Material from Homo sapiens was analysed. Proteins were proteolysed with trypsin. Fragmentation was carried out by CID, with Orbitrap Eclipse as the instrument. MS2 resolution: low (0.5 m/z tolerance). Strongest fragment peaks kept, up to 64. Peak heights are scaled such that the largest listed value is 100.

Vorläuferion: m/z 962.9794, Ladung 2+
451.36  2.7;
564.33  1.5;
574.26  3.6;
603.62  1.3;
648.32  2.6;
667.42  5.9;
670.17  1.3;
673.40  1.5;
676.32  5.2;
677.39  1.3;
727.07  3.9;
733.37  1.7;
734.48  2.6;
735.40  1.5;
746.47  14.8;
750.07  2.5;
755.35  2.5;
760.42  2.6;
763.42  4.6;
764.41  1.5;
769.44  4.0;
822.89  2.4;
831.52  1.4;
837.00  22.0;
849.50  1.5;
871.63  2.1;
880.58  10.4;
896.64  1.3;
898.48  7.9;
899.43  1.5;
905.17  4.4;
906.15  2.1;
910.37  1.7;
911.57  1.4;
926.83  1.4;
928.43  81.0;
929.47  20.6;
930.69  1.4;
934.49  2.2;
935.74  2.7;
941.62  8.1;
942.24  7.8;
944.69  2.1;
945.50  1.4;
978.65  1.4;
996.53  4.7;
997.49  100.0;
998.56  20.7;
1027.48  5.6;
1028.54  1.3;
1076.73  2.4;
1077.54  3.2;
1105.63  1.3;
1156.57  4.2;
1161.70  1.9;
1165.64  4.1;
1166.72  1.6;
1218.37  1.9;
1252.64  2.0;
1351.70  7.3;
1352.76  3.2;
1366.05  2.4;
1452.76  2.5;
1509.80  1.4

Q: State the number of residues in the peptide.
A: Residue count: 15.

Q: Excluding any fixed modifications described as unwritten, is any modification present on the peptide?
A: The answer is yes: a TMTpro tag on the N-terminus.

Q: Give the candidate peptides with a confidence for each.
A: [+304.2071]-YSDVEVPASVTGYSF
Assignment confidence: very strong

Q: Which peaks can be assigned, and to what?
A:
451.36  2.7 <?>;
564.33  1.5 <?>;
574.26  3.6 <y5>;
603.62  1.3 <?>;
648.32  2.6 <?>;
667.42  5.9 <?>;
670.17  1.3 <?>;
673.40  1.5 <?>;
676.32  5.2 <?>;
677.39  1.3 <?>;
727.07  3.9 <?>;
733.37  1.7 <?>;
734.48  2.6 <?>;
735.40  1.5 <?>;
746.47  14.8 <?>;
750.07  2.5 <?>;
755.35  2.5 <?>;
760.42  2.6 <y7>;
763.42  4.6 <?>;
764.41  1.5 <?>;
769.44  4.0 <b4>;
822.89  2.4 <?>;
831.52  1.4 <?>;
837.00  22.0 <?>;
849.50  1.5 <?>;
871.63  2.1 <?>;
880.58  10.4 <b5-H2O>;
896.64  1.3 <?>;
898.48  7.9 <b5>;
899.43  1.5 <b5 isotope>;
905.17  4.4 <?>;
906.15  2.1 <?>;
910.37  1.7 <?>;
911.57  1.4 <?>;
926.83  1.4 <?>;
928.43  81.0 <y9>;
929.47  20.6 <y9 isotope>;
930.69  1.4 <?>;
934.49  2.2 <?>;
935.74  2.7 <?>;
941.62  8.1 <?>;
942.24  7.8 <?>;
944.69  2.1 <?>;
945.50  1.4 <?>;
978.65  1.4 <?>;
996.53  4.7 <?>;
997.49  100.0 <b6>;
998.56  20.7 <b6 isotope>;
1027.48  5.6 <y10>;
1028.54  1.3 <y10 isotope>;
1076.73  2.4 <?>;
1077.54  3.2 <b7-NH3>;
1105.63  1.3 <?>;
1156.57  4.2 <y11>;
1161.70  1.9 <?>;
1165.64  4.1 <b8>;
1166.72  1.6 <b8 isotope>;
1218.37  1.9 <?>;
1252.64  2.0 <b9>;
1351.70  7.3 <b10>;
1352.76  3.2 <?>;
1366.05  2.4 <?>;
1452.76  2.5 <b11>;
1509.80  1.4 <b12>

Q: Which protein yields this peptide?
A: Alpha-adducin (ADD1, P35611), residues 407 to 421.

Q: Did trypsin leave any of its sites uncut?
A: It has none.